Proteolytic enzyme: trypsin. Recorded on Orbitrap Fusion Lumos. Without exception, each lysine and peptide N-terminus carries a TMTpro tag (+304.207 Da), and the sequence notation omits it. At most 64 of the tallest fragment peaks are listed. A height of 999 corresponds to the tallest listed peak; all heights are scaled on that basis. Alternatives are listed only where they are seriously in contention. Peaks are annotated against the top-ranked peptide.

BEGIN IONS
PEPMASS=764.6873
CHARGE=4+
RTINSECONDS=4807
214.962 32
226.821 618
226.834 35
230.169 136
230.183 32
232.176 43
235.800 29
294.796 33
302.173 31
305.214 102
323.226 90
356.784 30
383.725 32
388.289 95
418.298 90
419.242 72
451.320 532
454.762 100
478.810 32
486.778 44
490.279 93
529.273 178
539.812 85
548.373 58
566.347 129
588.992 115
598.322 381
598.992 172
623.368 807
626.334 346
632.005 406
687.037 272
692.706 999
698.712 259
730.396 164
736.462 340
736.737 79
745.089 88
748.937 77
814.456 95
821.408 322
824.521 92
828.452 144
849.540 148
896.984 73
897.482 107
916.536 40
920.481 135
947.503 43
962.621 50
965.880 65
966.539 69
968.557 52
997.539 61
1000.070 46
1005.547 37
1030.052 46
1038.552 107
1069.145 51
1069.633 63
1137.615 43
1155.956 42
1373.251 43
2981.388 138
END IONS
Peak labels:
  451.320 y1
  566.347 y2
  623.368 y3
  849.540 y5
  962.621 y6
  821.408 b5
  920.481 b6
  529.273 b7++
  730.396 b10++
  828.452 b12++
  896.984 b13++
  598.322 b13+++
  947.503 b14++
  632.005 b14+++
  698.712 b16+++
  1038.552 b16-H2O++
  302.173 int TVT
  305.214 intact tag
  897.482 b13++ isotope
Potential peptides:
#1 WGASDVHFVRPVHTVTLLLGDK | 0.99
Mods: only the fixed ones
Calculated monoisotopic mass: 3054.7264 Da
Neutral mass: 3054.720 Da
Residues whose order the peaks leave open: W1-D5, F8-R10, P11-V12, V15-T16